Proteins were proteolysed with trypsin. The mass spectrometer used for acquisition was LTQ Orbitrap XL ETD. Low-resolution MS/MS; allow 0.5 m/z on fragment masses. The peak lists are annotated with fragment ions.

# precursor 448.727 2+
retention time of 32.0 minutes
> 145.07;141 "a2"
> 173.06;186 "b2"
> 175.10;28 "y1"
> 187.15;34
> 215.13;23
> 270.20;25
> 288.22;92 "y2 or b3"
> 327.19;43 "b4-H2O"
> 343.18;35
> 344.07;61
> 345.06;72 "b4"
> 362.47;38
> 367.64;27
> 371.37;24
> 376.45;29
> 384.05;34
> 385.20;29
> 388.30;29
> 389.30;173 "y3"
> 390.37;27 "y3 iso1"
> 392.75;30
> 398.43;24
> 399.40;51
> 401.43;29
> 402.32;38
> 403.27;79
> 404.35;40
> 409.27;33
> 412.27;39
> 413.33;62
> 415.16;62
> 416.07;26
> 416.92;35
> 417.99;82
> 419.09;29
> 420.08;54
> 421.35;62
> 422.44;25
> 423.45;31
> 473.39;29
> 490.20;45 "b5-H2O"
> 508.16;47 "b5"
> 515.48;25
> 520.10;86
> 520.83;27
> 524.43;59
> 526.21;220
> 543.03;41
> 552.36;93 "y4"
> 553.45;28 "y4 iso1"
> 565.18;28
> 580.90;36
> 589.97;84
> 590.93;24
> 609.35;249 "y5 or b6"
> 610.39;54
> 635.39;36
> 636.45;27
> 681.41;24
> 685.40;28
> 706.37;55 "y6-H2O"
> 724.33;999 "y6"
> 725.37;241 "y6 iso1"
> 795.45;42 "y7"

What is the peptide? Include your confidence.
TADGYTLR
Reliability: high, 99%

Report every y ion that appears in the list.
y1, y3, y4, y6 and y7.